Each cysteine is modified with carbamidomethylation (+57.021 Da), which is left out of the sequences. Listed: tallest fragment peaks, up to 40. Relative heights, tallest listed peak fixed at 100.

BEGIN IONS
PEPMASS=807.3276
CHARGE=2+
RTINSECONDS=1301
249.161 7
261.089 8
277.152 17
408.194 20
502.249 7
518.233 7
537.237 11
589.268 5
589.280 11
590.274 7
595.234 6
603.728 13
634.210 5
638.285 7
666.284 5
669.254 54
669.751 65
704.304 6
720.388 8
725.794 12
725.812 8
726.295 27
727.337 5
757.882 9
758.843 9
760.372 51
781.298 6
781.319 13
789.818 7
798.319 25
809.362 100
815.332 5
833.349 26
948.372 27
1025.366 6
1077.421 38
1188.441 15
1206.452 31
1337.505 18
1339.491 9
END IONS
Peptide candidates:
1. YLMEEDEDAY[Phospho]KK (0.99)
PTMs: phosphorylation on Y10
Error: +2.4 ppm
Bond coverage: 9 of 11
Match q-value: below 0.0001
Source protein: Large ribosomal subunit protein uL18 (RPL5, P46777)
Taxon: Homo sapiens
Order not fixed by the main ion series: Y10-K12
Interpreted peaks:
249.16: a2
261.09: internal-ME
277.15: b2
408.19: b3
518.23: y3
537.24: b4
589.28: y4
603.73: y9++
638.29: a5
666.28: b5
669.25: y10++
669.75: y10++ isotope
704.30: y5
725.79: y11++
781.30: b6
798.32: prec-H2O++
815.33: y6-H2O
833.35: y6
948.37: y7
1025.37: b8
1077.42: y8
1188.44: y9-H2O
1206.45: y9
1337.51: y10

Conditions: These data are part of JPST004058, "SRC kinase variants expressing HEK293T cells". Biological source: Homo sapiens. The sample: strain: HEK293T; material: cell lysate; extract: TiO2 phosphopeptide enrichment. The digesting enzyme was trypsin.